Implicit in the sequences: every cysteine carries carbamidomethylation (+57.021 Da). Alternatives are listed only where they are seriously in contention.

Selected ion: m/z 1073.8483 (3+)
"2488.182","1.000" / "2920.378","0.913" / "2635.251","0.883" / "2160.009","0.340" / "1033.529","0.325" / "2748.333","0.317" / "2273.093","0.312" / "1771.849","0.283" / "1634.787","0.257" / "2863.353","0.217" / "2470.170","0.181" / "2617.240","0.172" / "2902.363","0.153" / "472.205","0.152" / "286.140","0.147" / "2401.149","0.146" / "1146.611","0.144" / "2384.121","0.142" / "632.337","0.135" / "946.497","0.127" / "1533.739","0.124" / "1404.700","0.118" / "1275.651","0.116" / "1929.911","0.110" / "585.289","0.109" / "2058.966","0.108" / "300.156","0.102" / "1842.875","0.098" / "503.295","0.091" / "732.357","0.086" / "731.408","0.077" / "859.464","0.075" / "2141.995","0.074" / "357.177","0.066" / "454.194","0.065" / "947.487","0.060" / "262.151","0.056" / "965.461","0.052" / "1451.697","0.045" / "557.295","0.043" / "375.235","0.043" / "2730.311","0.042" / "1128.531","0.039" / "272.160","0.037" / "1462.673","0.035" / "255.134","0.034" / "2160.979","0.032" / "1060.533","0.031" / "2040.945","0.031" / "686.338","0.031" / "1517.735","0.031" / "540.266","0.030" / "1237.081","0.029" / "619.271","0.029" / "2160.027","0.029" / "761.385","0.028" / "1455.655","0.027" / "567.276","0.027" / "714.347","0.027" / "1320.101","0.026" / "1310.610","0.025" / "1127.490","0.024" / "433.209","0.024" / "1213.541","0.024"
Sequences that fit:
- DAIGDLFSQITESAHTEEELSSQVEQLSR - 0.99
Formula: C135H215N37O54
Calculated mass: 3218.5215 Da
Precursor error: +0.5 ppm
Intensity explained: 94%
Precursor neutral mass: 3218.523 Da
Residues the ladder does not order: D1-I3, S28-R29
Annotation: {"262.151": "y2", "272.160": "a3", "286.140": "internal IGD", "300.156": "b3", "357.177": "b4", "375.235": "y3", "433.209": "internal GDLF", "454.194": "b5-H2O", "472.205": "b5", "503.295": "y4", "557.295": "a6", "567.276": "b6-H2O", "585.289": "b6", "632.337": "y5", "714.347": "b7-H2O", "731.408": "y6", "732.357": "b7", "859.464": "y7", "946.497": "y8", "965.461": "y17++", "1033.529": "y9", "1060.533": "b10", "1146.611": "y10", "1275.651": "y11", "1404.700": "y12", "1451.697": "y26-H2O++", "1533.739": "y13", "1634.787": "y14", "1771.849": "y15", "1842.875": "y16", "1929.911": "y17", "2040.945": "y18-H2O", "2058.966": "y18", "2141.995": "y19-H2O", "2160.009": "y19", "2273.093": "y20", "2384.121": "y21-NH3", "2401.149": "y21", "2470.170": "y22-H2O", "2488.182": "y22", "2617.240": "y23-H2O", "2635.251": "y23", "2730.311": "y24-H2O", "2748.333": "y24", "2863.353": "y25", "2902.363": "y26-H2O", "2920.378": "y26"}

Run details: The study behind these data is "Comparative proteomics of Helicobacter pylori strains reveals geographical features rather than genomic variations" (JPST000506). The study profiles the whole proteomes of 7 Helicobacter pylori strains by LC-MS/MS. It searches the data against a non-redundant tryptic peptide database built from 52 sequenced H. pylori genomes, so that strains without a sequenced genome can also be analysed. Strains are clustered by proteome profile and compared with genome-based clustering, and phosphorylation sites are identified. Recorded for this sample: organism: Helicobacter pylori. Protease: trypsin.